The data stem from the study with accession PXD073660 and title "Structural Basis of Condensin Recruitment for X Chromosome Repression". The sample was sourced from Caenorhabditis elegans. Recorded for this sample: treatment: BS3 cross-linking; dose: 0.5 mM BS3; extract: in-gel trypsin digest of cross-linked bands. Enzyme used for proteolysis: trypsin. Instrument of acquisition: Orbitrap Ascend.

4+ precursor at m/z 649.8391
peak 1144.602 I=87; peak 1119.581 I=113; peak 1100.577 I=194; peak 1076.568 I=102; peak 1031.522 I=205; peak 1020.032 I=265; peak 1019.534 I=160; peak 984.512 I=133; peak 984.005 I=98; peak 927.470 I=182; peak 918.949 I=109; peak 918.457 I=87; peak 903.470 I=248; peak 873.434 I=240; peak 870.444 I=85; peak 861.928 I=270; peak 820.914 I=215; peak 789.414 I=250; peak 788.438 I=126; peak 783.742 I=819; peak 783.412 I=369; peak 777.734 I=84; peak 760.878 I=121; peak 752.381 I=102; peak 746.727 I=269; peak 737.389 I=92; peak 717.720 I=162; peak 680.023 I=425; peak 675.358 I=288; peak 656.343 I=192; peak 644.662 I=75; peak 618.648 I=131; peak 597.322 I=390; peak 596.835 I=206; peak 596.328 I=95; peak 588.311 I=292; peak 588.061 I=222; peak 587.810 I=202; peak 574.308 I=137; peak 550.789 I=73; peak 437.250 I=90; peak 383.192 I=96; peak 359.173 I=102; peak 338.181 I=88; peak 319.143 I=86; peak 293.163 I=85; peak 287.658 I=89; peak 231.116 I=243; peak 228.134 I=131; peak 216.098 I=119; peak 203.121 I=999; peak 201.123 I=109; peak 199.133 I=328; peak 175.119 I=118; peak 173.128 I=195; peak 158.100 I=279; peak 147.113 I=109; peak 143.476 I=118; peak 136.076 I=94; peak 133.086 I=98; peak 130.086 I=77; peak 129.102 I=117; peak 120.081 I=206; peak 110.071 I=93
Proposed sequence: MVQSLAINVHDLMLQDITHVYR
Reliability: 99%
Modifications: none
Formula: C114H186N32O33S2
Monoisotopic mass: 2595.3301 Da
Precursor mass error: -1.1 ppm
Explained intensity: 60%
Protein match: Condensin complex subunit 1 (dpy-28, Q9U2M1)
Residues: 364-385
Precursor neutral mass: 2595.327 Da
Annotation: 110.071 = imm. H, 136.076 = imm. Y, 173.128 = SL-CO internal, 175.119 = y1, 201.123 = SL internal, 203.121 = a2, 216.098 = QS internal, 228.134 = VQ internal, 231.116 = b2, 287.658 = y4++, 338.181 = y2, 359.173 = b3, 437.250 = y3, 574.308 = y4, 618.648 = y15+++, 656.343 = y16+++, 675.358 = y5, 680.023 = y17+++, 717.720 = y18+++, 746.727 = y19+++, 752.381 = y12++, 783.412 = b14++, 788.438 = y6, 789.414 = y20+++, 820.914 = y13++, 861.928 = y14-NH3++, 870.444 = y14++, 903.470 = y7, 918.457 = y15-H2O++, 918.949 = y15-NH3++, 927.470 = y15++, 984.005 = y16++, 984.512 = y16++ 13C, 1019.534 = y17++, 1020.032 = y17++ 13C, 1031.522 = y8, 1119.581 = y19++, 1144.602 = y9